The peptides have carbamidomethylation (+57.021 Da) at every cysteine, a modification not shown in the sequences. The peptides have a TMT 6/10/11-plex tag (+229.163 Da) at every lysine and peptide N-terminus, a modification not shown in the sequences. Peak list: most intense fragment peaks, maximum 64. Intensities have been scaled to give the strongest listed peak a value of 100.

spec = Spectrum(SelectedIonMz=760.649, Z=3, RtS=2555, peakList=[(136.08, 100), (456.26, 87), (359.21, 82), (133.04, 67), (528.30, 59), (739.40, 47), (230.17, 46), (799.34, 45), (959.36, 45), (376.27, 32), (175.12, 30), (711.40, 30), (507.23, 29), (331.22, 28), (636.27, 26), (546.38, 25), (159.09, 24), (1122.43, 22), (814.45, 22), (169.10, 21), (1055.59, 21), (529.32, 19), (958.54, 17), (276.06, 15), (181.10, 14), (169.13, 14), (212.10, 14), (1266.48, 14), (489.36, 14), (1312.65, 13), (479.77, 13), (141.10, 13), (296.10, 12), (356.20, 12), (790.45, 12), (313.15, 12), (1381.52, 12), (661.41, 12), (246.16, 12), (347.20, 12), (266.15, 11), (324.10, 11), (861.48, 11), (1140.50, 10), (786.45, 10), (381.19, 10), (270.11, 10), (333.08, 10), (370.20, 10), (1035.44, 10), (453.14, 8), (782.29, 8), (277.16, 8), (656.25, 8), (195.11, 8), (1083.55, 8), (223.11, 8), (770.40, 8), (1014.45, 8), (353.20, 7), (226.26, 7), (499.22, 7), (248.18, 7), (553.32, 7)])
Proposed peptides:
#1 EPPWCDGSYCYECTAR: high
Mods: only the fixed ones
Residues the ladder does not order: G7-S8
Fragment assignments: 133.04 = immonium C(cam), 136.08 = immonium Y, 159.09 = immonium W, 175.12 = y1, 195.11 = int. PP, 230.17 = whole tag, 246.16 = y2, 276.06 = int. CD, 296.10 = int. YC-CO, 324.10 = int. YC, 331.22 = a1, 333.08 = int. CDG, 347.20 = y3, 359.21 = b1, 381.19 = int. PPW, 453.14 = int. CYE, 456.26 = b2, 507.23 = y4, 553.32 = b3, 636.27 = y5, 656.25 = int. PPWCD, 711.40 = a4, 739.40 = b4, 799.34 = y6, 959.36 = y7, 1014.45 = b6, 1122.43 = y8, 1140.50 = b8-H2O, 1266.48 = y10, 1381.52 = y11

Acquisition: Sampled organism(s): Homo sapiens. Experimental condition: strain: SaOS-2; material: osteosarcoma cells; tmt mix: MST4 overexpression and empty vector control, three replicates each. The digest was prepared with trypsin. The measurements used Orbitrap Fusion as the mass spectrometer and HCD for fragmentation.